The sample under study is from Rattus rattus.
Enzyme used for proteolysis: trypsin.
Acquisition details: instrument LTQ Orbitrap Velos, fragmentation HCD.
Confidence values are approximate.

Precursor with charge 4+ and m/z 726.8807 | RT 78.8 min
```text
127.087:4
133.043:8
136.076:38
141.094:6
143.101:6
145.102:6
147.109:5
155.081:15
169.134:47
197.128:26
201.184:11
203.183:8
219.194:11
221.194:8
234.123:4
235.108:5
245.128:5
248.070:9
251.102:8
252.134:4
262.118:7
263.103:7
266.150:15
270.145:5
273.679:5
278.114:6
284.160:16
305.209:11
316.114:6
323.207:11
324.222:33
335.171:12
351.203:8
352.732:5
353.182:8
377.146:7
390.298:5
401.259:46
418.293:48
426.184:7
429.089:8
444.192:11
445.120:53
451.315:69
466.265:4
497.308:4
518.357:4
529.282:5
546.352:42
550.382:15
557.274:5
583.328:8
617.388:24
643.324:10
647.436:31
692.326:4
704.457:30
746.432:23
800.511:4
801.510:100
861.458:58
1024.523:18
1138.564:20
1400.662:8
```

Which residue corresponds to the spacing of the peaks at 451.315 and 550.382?
The difference is 99.067, which corresponds to valine (V), residue mass 99.068.

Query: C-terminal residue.
K, lysine.

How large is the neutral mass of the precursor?
Take the m/z, subtract 1.00728, multiply what remains by 4, and you get 2903.494 Da.

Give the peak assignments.
y5 (801.510), y1 (451.315), b5 (861.458), b1 (418.293), int(PV-CO) (169.134), y5++ (401.259), b2 (546.352), Imm-Y (136.076), y3++ (324.222), y3 (647.436), y4 (704.457), int(PV) (197.128), b3 (617.388), b4 (746.432), b7 (1138.564), b6 (1024.523), int(PVS) (284.160), y2 (550.382), int(PG) (155.081), int(PVS-H2O) (266.150), int(PVSC(+57.02)) (444.192), cleaved tag (305.209), int(SC(+57.02)) (248.070), int(PGPV) (351.203), Imm-C(cam) (133.043), b9 (1400.662), int(NF) (262.118), int(FD) (263.103), int(NFD) (377.146), int(YN) (278.114), int(AED) (316.114), y4++ (352.732), a1 (390.298), int(PVSC(+57.02)L) (557.274), int(FP) (245.128), int(FD-CO) (235.108), int(PG-CO) (127.087), a2 (518.357), int(NF-CO) (234.123), int(PGP) (252.134)

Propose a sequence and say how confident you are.
  (+304.21)-LQAEDYNFDFPVSC(+57.02)LPGPVK(+304.21) (0.99)

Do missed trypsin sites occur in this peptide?
Missed cleavages: none.

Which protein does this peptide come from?
Sphingomyelin phosphodiesterase 4 (Smpd4, A0A8I6B4V4, Rattus norvegicus), residues 130 to 149.

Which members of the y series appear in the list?
y1, y2, y3, y4 and y5.